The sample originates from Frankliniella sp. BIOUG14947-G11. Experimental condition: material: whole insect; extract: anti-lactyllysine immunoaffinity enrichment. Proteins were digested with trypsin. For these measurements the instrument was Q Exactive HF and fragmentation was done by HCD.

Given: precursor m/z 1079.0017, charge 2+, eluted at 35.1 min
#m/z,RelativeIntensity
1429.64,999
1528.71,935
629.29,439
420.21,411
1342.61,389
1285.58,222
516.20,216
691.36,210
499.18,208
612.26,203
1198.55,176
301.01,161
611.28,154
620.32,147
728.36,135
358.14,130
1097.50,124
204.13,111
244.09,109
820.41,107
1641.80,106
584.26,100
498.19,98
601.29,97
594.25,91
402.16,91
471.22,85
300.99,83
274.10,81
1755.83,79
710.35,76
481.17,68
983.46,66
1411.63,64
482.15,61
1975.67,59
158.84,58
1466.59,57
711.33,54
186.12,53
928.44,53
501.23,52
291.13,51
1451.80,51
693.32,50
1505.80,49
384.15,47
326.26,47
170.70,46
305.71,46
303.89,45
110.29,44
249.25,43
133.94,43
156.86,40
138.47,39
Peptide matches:
  SADQNIVSGSTNYEAK(lac)SEGK | fairly high
Chemical formula: C88H141N25O38
Mass error: +0.9 ppm
Matched intensity: 82%
Bond coverage: 15 of 19
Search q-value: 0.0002
Source protein: Apolipophorins (LOC113210405, A0A9C6UD72)
Stretches of unproven order: S1-D3, S17-E18, G19-K20
Fragment matches: 204.13 (y2+ +GK) | 420.21 (y4+ +SE) | 620.32 (y5+ +K(lac)) | 691.36 (y6+ +A) | 820.41 (y7+ +E) | 983.46 (y8+ +Y) | 1097.50 (y9+ +N) | 1198.55 (y10+ +T) | 1285.58 (y11+ +S) | 1342.61 (y12+ +G) | 1429.64 (y13+ +S) | 1528.71 (y14+ +V) | 1641.80 (y15+ +I) | 1755.83 (y16+ +N) | 274.10 (b3+ +SAD) | 402.16 (b4+ +Q) | 516.20 (b5+ +N) | 629.29 (b6+ +I) | 728.36 (b7+ +V) | 186.12 (y2-H2O+) | 1411.63 (y13-H2O+) | 384.15 (b4-H2O+) | 498.19 (b5-H2O+) | 499.18 (b5-NH3+) | 611.28 (b6-H2O+) | 612.26 (b6-NH3+) | 710.35 (b7-H2O+) | 711.33 (b7-NH3+) | 601.29 (a6+) | 244.09 (int(DQ)) | 358.14 (int(DQN)) | 471.22 (int(DQNI))